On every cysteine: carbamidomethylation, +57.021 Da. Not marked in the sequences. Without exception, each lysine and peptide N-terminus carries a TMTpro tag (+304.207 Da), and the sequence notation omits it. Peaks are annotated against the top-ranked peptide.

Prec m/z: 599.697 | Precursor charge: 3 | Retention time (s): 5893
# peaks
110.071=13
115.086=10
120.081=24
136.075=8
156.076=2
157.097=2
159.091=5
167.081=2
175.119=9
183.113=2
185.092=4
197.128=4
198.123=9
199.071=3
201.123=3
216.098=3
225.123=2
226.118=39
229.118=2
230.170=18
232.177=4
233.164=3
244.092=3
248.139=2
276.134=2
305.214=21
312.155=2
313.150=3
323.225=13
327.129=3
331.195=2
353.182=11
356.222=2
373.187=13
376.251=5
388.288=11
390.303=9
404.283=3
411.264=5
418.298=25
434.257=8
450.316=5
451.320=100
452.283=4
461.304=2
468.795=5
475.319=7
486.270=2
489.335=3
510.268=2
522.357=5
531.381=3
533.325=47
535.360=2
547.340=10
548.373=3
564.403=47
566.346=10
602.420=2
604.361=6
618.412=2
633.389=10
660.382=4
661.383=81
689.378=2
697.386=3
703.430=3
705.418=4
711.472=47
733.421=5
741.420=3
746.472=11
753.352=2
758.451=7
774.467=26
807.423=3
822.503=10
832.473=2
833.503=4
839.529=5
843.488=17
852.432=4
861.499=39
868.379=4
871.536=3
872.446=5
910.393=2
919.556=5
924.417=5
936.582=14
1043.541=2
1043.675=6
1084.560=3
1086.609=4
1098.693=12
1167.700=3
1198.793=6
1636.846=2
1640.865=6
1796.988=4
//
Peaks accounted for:
y1	451.32
b3	661.38
b2	533.33
y2	564.40
y3	711.47
internal-PQ	226.12
b5	861.50
b4	774.47
b1	418.30
F immonium	120.08
tag ion	305.21
b5-18	843.49
y5	936.58
internal-PQF	373.19
a4	746.47
a3	633.39
y4-17	822.50
internal-PQ-28	198.12
a1	390.30
y5-17	919.56
y5^2	468.80
y4	839.53
internal-SP	185.09
a5	833.50
b7	1086.61
internal-SPQ	313.15
internal-IS	201.12
internal-DQ-28	216.10
internal-DQ	244.09
internal-SP-28	157.10
internal-PQFI	486.27
internal-IS-18	183.11
internal-QF-28	248.14
internal-QF	276.13
internal-SP-18	167.08
Shortlist:
* LDQISPQFIK, 99%
PTMs: only the fixed ones
Calculated monoisotopic mass: 1796.0693 Da
Protein: E3 ubiquitin-protein ligase RNF213 (Rnf213, E9Q555)
Species: Mus musculus

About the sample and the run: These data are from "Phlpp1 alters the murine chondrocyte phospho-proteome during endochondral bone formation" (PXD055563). The sample under study is from Mus musculus. Sample details: material: chondrocytes; extract: total protein (unenriched); fraction: 03. Peptides were generated by digestion with trypsin. Acquisition instrument: Orbitrap Fusion Lumos.